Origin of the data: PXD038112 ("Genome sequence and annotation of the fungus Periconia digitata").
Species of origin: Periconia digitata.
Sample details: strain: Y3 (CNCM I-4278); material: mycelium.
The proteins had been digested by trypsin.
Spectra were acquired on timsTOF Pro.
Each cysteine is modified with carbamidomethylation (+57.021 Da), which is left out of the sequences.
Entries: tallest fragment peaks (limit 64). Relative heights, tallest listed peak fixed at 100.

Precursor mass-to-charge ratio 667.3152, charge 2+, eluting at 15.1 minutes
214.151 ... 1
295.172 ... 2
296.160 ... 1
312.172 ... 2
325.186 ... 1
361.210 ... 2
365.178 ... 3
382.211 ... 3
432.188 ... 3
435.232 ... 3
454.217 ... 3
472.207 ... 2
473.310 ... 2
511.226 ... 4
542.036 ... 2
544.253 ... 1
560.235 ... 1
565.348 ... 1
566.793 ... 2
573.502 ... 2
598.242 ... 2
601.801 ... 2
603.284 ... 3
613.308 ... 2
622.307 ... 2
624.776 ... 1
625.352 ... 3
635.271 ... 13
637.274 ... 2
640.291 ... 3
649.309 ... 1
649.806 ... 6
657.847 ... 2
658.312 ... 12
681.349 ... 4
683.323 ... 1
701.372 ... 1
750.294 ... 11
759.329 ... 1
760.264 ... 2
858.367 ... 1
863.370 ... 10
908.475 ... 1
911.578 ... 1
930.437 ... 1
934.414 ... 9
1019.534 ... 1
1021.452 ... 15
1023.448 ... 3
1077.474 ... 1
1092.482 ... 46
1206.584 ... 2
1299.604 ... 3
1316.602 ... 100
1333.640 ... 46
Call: QIASALDYCHR, probability 99%
PTMs: only the fixed ones
Monoisotopic mass: 1332.6245 Da
Precursor mass error: -6.5 ppm
Explained intensity: 39%
Bond coverage: 9 of 10
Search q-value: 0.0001
Protein: non-specific serine/threonine protein kinase (PDIGIT_LOCUS1161, A0A9W4U5P3)
Position in protein: 266-276
Precursor neutral mass: 1332.616 Da
Matched peaks:
  214.151 a2
  295.172 b3-H2O
  296.160 b3-NH3
  312.172 y2
  382.211 b4-H2O
  432.188 y6^2
  472.207 y3
  511.226 y8^2
  603.284 y10^2
  635.271 y4
  658.312 prec-H2O^2
  681.349 b7-H2O
  750.294 y5
  863.370 y6
  934.414 y7
  1021.452 y8
  1092.482 y9